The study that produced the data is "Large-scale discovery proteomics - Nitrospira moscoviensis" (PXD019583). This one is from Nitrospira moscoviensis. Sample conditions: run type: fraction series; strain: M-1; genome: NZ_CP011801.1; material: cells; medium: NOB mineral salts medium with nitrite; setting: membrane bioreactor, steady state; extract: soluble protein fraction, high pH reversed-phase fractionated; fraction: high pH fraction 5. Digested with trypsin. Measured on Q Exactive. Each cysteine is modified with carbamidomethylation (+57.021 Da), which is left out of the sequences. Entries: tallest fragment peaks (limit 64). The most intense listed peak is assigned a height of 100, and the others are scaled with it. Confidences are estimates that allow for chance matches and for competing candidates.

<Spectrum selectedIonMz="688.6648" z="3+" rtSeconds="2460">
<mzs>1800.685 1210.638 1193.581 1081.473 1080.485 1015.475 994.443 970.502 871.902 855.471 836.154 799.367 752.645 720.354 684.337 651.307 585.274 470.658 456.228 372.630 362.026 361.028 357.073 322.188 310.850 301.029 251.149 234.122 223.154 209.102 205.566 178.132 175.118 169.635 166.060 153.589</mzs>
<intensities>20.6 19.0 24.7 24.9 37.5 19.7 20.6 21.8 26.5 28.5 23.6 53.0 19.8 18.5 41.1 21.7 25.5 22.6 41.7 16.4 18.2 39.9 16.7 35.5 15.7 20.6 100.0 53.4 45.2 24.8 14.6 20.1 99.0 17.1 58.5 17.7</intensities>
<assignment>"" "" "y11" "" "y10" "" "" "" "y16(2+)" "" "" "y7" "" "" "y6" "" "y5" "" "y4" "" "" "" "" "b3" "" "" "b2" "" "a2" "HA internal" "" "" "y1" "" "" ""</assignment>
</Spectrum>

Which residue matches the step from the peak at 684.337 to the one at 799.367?
Difference 115.030, in line with aspartate (D) (residue mass 115.027).

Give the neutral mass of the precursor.
The value is 2062.973 Da, the product of (m/z − 1.00728) and 3.

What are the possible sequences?
LHASDVTFLSGHDVEGSHR 99%